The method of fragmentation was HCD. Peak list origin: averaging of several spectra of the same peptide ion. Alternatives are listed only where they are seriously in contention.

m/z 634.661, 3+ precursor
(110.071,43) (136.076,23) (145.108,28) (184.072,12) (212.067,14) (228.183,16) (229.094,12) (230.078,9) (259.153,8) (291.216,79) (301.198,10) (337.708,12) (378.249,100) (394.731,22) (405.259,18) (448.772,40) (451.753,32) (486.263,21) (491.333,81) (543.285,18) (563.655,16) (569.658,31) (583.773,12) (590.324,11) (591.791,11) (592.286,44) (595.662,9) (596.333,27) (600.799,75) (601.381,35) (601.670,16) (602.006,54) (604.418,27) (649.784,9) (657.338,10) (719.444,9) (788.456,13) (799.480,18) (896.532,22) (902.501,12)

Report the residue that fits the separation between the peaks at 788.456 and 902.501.
The interval measures 114.045 and matches asparagine (N), residue mass 114.043.

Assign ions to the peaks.
y2+ 378.249; y3+ 491.333; y1+ 291.216; b8-H3PO4++ 600.799; precursor-H3PO4+++ 602.006; b5++ 451.753; whole tag 145.108; y4+ 604.418; b4++ 394.731; b6-H3PO4++ 486.263; b7-H3PO4++ 543.285; b4+ 788.456; b3++ 337.708; b5+ 902.501; internal NN 229.094; b9-H3PO4++ 657.338; b8++ 649.784; y5+ 719.444; internal ND 230.078

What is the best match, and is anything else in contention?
{"[+144.1021]-K[+144.1021]EQNNS[+79.9663]NDILSK[+144.1021]": "99%"}

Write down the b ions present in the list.
b3, b4, b5 and b8.

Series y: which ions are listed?
y1, y2, y3, y4 and y5.

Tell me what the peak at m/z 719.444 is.
m/z 719.444 is labelled y5+, which refers to the last 5 residues (DILSK), charge 1+.